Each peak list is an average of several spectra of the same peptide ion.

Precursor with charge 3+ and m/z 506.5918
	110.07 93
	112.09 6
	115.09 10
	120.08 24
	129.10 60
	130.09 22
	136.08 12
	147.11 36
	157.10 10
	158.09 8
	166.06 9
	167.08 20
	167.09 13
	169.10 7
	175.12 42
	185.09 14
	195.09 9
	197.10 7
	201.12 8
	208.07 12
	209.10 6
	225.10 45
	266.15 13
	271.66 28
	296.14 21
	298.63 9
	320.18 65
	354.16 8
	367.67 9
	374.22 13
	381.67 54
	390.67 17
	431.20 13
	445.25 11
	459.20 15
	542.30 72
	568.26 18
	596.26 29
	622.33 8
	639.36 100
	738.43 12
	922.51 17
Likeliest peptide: SHAYHPSVPPAAQR (very strong, 99%)
Modifications: none | Matched intensity: 78% | Bond coverage: 10 of 13 | Protein match: D-alanyl-D-alanine dipeptidase (ddpX, P77790) | Position in protein: 129-142
Interpreted peaks:
m/z 110.07: Imm-H
m/z 112.09: Imm-R-NH3
m/z 136.08: Imm-Y
m/z 157.10: int. PS-CO
m/z 158.09: y1-NH3
m/z 167.08: int. PS-H2O
m/z 169.10: int. PA
m/z 175.12: y1
m/z 185.09: int. PS
m/z 197.10: a2
m/z 209.10: int. HA
m/z 225.10: b2
m/z 266.15: int. PPA
m/z 271.66: y5(2+)
m/z 296.14: b3
m/z 298.63: b5(2+)
m/z 320.18: y6(2+)
m/z 374.22: y3
m/z 381.67: b7-H2O(2+)
m/z 390.67: b7(2+)
m/z 431.20: b8-H2O(2+)
m/z 445.25: y4
m/z 459.20: b4
m/z 542.30: y5
m/z 568.26: a5
m/z 596.26: b5
m/z 622.33: y6-NH3
m/z 639.36: y6
m/z 738.43: y7
m/z 922.51: y9

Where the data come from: Species sampled: Escherichia coli. Fragmentation was done with HCD.